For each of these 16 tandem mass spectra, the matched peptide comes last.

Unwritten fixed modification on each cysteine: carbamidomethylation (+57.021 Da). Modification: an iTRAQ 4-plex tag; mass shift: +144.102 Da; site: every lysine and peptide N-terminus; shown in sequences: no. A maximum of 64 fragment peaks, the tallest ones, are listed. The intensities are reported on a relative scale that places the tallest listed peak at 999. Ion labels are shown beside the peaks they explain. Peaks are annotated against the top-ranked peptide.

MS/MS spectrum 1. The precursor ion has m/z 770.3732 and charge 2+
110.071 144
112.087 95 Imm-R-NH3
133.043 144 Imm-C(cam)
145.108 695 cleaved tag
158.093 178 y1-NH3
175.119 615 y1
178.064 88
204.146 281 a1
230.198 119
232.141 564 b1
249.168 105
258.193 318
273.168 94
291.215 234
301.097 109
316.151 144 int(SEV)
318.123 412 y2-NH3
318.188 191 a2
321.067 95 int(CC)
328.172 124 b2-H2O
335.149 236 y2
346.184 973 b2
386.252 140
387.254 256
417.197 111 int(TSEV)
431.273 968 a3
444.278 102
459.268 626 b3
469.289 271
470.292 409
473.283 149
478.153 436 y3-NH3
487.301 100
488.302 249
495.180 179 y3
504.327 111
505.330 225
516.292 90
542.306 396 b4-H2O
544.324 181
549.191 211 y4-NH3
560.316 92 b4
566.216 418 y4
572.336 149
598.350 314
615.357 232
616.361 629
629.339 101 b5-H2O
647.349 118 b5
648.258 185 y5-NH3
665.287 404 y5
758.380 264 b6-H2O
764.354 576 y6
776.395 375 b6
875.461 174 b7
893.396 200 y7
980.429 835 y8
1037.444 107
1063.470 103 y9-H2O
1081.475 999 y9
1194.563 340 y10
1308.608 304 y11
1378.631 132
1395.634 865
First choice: SNLTSEVVACCR
ID confidence: confident
Precursor mass error: +1.0 ppm | Backbone bonds with an ion: 11 of 11 | Observed mass: 1538.732 Da | Residues the ladder does not order: none

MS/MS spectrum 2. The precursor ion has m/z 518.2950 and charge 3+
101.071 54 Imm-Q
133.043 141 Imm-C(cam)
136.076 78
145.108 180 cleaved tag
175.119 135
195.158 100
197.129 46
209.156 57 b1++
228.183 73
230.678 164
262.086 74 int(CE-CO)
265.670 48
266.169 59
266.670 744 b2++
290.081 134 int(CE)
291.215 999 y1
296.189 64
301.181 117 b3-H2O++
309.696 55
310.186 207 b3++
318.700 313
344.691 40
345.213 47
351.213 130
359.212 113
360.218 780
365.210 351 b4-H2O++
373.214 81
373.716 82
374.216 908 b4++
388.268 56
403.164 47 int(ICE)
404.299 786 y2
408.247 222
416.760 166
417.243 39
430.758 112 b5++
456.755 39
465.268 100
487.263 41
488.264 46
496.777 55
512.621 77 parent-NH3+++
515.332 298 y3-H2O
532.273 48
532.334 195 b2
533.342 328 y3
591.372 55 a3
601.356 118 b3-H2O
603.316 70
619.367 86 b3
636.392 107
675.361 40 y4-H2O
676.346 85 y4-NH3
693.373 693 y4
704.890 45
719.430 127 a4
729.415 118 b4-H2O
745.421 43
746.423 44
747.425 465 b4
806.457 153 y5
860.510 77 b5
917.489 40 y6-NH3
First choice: KDSQICELK
ID confidence: confident
Precursor mass error: -1.6 ppm | Backbone bonds with an ion: 8 of 8 | Observed mass: 1551.863 Da | Residues the ladder does not order: none

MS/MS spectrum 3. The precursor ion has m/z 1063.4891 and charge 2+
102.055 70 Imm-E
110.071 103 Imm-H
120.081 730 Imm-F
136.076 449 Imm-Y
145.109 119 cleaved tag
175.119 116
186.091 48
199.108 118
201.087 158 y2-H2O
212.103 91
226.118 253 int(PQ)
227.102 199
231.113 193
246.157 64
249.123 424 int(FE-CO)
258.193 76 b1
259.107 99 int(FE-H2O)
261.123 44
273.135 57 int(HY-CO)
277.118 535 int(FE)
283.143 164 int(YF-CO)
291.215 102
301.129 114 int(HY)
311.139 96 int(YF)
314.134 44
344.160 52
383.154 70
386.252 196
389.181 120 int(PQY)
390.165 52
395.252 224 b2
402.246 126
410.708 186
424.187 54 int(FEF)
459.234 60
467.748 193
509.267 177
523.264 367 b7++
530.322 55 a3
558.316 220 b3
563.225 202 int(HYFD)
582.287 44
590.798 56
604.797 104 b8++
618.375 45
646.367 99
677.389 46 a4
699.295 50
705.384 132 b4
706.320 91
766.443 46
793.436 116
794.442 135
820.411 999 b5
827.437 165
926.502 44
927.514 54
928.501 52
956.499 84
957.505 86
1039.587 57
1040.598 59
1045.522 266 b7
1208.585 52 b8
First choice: IHYFDPQYFEFEFEA
ID confidence: confident
Precursor mass error: +2.1 ppm | Backbone bonds with an ion: 7 of 14 | Observed mass: 2124.964 Da | Residues the ladder does not order: P6-Q7, F9-A15

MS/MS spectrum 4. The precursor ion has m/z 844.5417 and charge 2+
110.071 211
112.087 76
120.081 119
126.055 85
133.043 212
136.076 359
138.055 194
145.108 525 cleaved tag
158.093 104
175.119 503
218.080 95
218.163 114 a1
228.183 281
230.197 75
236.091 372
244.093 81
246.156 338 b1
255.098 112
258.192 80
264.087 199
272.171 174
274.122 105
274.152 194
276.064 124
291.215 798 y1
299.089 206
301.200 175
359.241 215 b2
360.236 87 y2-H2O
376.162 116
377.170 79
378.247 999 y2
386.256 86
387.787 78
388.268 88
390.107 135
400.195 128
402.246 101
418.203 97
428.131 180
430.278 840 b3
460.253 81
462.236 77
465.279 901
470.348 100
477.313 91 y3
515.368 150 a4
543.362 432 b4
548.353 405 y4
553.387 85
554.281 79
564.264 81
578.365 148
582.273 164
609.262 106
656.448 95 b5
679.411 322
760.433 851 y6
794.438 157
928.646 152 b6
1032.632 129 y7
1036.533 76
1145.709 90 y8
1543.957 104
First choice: TLALIKPDAVSK
ID confidence: fairly confident
Precursor mass error: +4.7 ppm | Backbone bonds with an ion: 10 of 11 | Observed mass: 1687.069 Da | Residues the ladder does not order: P7-D8

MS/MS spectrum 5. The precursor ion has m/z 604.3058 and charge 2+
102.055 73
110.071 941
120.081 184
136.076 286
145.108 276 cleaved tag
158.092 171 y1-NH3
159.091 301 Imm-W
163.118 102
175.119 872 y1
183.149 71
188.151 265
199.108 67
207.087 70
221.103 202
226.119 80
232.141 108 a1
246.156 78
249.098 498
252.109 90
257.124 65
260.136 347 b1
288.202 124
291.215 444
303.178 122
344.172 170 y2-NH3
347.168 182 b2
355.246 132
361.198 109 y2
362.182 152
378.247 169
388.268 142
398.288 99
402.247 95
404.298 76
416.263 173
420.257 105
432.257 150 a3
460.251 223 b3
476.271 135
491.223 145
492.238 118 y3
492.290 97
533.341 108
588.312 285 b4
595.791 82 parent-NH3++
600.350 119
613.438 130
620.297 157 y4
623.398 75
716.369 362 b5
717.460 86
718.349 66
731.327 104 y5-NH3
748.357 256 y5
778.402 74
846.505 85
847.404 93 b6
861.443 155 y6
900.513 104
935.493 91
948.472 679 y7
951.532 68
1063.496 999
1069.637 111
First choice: DSLQQMWR
ID confidence: confident
Precursor mass error: +2.7 ppm | Backbone bonds with an ion: 7 of 7 | Observed mass: 1206.597 Da | Residues the ladder does not order: none

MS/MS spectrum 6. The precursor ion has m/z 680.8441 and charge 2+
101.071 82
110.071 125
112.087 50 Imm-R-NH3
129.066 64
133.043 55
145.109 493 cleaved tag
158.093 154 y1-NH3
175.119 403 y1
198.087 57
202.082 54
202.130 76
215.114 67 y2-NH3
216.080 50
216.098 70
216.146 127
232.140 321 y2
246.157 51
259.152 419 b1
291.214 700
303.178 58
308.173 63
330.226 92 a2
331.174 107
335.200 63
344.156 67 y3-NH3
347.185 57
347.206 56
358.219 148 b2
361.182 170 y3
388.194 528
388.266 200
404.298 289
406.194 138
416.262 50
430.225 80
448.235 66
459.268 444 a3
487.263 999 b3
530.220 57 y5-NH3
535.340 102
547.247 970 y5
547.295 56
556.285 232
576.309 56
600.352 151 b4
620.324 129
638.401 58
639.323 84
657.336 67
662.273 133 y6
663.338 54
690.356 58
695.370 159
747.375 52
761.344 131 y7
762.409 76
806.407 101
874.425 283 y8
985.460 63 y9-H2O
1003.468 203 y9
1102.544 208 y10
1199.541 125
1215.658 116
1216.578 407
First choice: NVELVDGEEGR
ID confidence: confident
Precursor mass error: -1.1 ppm | Backbone bonds with an ion: 9 of 10 | Observed mass: 1359.674 Da | Residues the ladder does not order: G7-E8

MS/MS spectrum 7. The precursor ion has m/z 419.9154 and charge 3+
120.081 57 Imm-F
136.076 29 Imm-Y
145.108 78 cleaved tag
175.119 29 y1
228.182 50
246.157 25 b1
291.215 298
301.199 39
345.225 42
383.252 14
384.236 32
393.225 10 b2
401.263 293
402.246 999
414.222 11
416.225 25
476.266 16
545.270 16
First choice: TFIYSLLTR
ID confidence: fairly confident
Precursor mass error: -0.5 ppm | Backbone bonds with an ion: 3 of 8 | Observed mass: 1256.724 Da | Residues the ladder does not order: I3-T8

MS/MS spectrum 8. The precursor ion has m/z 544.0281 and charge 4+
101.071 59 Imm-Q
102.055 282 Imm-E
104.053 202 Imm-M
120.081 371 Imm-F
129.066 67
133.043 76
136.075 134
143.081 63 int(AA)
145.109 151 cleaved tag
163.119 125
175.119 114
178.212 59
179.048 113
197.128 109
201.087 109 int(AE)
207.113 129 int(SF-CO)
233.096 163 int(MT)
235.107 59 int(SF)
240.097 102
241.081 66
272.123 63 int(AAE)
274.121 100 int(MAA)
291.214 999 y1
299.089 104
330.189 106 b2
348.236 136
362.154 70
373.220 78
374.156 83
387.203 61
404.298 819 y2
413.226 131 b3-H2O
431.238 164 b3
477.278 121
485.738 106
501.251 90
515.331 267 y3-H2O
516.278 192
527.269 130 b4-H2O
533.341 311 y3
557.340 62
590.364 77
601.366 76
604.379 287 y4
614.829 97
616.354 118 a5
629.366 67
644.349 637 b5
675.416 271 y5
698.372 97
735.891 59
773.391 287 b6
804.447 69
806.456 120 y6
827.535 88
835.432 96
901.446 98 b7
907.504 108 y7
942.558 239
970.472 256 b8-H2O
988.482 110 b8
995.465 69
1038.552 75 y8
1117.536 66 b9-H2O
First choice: NATNVEQSFMTMAAEIK
ID confidence: confident
Precursor mass error: +1.6 ppm | Backbone bonds with an ion: 14 of 16 | Observed mass: 2172.083 Da | Residues the ladder does not order: N1-A2, N4-V5

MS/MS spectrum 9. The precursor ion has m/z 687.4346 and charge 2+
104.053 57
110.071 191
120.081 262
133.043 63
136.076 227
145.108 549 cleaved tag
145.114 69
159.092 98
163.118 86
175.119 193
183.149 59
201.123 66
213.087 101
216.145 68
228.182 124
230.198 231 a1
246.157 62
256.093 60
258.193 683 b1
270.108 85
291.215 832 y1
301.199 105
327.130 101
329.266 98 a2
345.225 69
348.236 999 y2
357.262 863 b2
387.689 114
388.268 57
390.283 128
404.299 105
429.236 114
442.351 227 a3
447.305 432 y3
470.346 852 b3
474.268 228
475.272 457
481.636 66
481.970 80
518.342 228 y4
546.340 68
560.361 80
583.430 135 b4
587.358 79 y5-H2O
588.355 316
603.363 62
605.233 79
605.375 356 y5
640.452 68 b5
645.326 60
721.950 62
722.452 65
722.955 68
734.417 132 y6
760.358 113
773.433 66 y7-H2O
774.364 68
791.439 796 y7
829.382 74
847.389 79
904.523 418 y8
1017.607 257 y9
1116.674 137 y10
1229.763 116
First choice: LVLLGESAVGK
ID confidence: confident
Precursor mass error: +1.0 ppm | Backbone bonds with an ion: 10 of 10 | Observed mass: 1372.855 Da | Residues the ladder does not order: none

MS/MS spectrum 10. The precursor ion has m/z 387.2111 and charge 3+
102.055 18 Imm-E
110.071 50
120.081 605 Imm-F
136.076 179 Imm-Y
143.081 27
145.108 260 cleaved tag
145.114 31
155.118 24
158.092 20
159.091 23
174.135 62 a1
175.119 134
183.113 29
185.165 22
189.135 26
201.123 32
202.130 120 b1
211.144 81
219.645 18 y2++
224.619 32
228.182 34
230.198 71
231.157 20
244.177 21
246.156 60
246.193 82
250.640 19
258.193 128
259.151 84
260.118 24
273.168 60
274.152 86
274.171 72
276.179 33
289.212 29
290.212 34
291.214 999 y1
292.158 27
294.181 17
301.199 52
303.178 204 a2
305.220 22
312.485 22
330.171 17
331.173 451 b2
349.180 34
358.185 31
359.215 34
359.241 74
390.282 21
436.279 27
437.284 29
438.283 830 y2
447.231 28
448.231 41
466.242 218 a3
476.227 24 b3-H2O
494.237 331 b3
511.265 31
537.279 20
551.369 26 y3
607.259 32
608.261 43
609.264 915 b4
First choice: GEYDIFK
ID confidence: confident
Precursor mass error: -4.3 ppm | Backbone bonds with an ion: 6 of 6 | Observed mass: 1158.611 Da | Residues the ladder does not order: none

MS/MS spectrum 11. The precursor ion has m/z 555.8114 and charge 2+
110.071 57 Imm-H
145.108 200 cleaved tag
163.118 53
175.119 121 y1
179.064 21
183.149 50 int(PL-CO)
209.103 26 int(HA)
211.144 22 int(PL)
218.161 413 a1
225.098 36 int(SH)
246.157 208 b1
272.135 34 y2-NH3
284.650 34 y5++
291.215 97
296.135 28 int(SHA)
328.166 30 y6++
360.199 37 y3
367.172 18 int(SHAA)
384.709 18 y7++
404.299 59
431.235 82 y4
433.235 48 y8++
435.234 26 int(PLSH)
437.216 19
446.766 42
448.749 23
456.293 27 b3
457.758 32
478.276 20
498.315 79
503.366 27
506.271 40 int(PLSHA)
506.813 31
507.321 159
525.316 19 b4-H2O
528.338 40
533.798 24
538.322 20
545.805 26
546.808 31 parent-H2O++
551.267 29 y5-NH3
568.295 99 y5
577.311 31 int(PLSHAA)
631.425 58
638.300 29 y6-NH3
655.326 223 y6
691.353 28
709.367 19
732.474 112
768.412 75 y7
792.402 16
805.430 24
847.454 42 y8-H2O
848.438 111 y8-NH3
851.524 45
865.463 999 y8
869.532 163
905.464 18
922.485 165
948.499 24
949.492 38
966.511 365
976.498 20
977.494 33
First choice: TPLSHAANR
ID confidence: confident
Precursor mass error: +1.7 ppm | Backbone bonds with an ion: 7 of 8 | Observed mass: 1109.608 Da | Residues the ladder does not order: A7-N8

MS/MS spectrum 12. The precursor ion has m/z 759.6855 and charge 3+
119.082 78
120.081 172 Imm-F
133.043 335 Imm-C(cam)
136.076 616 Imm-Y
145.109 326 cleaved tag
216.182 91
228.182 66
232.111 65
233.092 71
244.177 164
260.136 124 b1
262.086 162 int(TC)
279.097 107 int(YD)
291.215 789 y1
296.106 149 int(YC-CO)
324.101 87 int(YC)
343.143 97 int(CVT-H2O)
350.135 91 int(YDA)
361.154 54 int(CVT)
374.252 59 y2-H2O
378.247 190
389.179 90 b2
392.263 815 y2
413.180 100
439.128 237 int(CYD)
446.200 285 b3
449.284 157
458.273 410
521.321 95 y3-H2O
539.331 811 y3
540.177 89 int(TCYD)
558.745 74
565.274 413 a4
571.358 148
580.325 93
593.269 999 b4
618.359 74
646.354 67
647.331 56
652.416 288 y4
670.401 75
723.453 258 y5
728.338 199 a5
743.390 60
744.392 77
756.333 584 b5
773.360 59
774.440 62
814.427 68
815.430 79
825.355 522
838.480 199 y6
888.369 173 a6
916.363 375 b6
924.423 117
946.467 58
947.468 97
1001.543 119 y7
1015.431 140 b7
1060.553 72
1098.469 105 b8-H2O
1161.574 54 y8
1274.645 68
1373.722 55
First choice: DEGFYCVTCYDALFTK
ID confidence: confident
Precursor mass error: -1.2 ppm | Backbone bonds with an ion: 15 of 15 | Observed mass: 2276.035 Da | Residues the ladder does not order: none

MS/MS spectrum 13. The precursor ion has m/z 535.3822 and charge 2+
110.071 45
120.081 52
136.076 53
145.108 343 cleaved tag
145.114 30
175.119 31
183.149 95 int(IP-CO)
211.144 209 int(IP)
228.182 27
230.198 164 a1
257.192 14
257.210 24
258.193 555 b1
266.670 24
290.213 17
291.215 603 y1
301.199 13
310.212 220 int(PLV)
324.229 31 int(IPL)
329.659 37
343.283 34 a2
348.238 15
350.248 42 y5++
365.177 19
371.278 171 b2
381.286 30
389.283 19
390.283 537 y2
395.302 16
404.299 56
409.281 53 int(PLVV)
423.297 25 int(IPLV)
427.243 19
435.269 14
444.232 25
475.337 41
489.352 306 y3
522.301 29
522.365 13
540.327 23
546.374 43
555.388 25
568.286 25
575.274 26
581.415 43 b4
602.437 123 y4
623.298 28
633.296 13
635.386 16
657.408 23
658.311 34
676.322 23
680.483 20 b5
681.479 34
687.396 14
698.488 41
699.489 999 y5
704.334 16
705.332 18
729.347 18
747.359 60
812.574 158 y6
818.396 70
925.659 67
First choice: IIPLVVK
ID confidence: confident
Precursor mass error: -1.5 ppm | Backbone bonds with an ion: 6 of 6 | Observed mass: 1068.750 Da | Residues the ladder does not order: none

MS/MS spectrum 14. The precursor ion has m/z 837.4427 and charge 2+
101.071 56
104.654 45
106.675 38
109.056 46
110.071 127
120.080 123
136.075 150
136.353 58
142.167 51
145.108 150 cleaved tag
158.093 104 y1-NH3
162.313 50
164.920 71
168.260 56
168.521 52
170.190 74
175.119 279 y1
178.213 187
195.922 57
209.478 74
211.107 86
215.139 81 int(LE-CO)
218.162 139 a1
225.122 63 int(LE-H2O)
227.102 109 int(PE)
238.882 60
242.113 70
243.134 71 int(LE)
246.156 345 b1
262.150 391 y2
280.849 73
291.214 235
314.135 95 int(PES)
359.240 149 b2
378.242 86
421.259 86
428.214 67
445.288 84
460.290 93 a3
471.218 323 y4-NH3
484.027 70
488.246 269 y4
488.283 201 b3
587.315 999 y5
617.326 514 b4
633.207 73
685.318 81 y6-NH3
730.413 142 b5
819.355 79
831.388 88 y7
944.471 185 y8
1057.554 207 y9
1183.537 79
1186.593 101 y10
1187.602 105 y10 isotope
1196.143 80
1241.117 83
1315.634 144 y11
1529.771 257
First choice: TLEEILEDVPESR
ID confidence: confident
Precursor mass error: +4.0 ppm | Backbone bonds with an ion: 10 of 12 | Observed mass: 1672.871 Da | Residues the ladder does not order: E7-D8, P10-E11

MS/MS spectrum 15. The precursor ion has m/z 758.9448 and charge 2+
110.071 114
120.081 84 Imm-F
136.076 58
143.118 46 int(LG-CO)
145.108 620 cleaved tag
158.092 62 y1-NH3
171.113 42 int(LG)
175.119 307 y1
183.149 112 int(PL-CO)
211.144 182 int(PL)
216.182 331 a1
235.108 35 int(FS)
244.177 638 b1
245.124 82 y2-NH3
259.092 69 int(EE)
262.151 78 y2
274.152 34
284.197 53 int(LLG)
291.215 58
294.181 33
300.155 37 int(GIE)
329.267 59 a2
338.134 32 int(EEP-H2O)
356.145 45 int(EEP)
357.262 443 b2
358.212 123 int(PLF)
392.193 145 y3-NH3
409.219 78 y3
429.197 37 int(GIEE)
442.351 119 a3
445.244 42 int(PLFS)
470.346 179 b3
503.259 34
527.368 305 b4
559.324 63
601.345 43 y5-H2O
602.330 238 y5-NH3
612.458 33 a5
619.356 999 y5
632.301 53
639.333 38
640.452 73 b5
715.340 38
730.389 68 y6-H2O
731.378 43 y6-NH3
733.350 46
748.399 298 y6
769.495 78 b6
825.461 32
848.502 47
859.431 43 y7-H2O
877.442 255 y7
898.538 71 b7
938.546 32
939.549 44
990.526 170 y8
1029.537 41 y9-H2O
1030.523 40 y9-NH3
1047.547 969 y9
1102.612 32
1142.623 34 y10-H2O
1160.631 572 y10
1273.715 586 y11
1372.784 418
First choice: VLLGIEEPLFSR
ID confidence: confident
Precursor mass error: -2.1 ppm | Backbone bonds with an ion: 10 of 11 | Observed mass: 1515.875 Da | Residues the ladder does not order: P8-L9

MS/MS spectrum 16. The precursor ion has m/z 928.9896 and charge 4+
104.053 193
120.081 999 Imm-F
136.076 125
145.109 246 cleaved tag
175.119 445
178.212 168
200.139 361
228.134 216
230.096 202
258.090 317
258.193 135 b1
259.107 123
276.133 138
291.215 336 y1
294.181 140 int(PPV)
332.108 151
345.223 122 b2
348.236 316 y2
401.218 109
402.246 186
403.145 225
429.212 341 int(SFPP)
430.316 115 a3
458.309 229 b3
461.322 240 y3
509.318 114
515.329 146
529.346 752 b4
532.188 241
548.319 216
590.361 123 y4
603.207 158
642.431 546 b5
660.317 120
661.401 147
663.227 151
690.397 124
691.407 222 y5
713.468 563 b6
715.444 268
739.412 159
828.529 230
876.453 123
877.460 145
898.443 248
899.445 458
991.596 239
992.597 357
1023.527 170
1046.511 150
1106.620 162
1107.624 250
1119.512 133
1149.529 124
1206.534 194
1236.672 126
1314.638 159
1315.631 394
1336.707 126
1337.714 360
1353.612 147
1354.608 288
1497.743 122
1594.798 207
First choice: LSLALAFSFPPVASEQPHSELGNTQQQTELGK
ID confidence: fairly confident
Precursor mass error: -1.6 ppm | Backbone bonds with an ion: 11 of 31 | Observed mass: 3711.929 Da | Residues the ladder does not order: F7-Q27

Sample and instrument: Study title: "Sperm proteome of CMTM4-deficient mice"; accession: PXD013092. Sample organism: Mus musculus. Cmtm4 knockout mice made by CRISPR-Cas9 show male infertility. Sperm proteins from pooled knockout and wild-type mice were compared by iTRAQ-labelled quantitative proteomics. Cleaved with trypsin. The instrument in this experiment was Q Exactive.